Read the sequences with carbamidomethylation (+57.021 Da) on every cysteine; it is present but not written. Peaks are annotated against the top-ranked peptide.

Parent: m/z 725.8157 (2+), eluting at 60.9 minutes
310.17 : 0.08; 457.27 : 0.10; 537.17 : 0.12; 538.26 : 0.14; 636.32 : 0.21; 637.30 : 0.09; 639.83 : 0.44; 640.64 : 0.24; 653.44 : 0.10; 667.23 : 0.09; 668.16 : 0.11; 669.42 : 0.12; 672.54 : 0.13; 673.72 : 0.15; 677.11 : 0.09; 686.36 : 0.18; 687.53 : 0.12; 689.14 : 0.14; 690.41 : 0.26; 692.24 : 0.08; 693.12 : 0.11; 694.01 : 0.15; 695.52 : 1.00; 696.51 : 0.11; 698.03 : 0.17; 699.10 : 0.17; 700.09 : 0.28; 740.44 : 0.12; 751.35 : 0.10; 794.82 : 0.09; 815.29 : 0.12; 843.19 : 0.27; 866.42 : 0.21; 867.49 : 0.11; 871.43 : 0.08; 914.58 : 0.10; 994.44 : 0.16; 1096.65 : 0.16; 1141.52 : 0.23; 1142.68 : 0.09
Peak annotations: 537.17 y4, 636.32 y5 +V, 751.35 y6 +D, 866.42 y7 +D, 994.44 y8 +Q, 1141.52 y9 +F, 639.83 y10(2+) +H, 310.17 b2 +(carb)-EH, 457.27 b3 +F, 815.29 b6 +QDD, 637.30 y5 iso1, 867.49 y7 iso1, 1142.68 y9 iso1
Likeliest peptide: (carb)-EHFQDDVFNEK [85%]; alternatively anything else [15%]
Molecular formula: C63H87N17O23 | Precursor mass error: +0.5 ppm | Share of listed intensity explained: 30% | Source protein: Nicotinamide phosphoribosyltransferase (NAMPT, P43490) | Taxon: Homo sapiens | Precursor neutral mass: 1449.617 Da | Order not fixed by the main ion series: F8-K11

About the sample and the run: Sampled organism(s): Homo sapiens. Conditions of this sample: strain: 38HK (HPV38 E6/E7-transformed keratinocytes); material: nuclear protein extract; extract: tandem affinity purification (IgG then calmodulin). The protein sample was treated with trypsin for digestion. Instrument used: LTQ Orbitrap Elite. Fragmentation used: CID. Fragment tolerance: 0.5 m/z.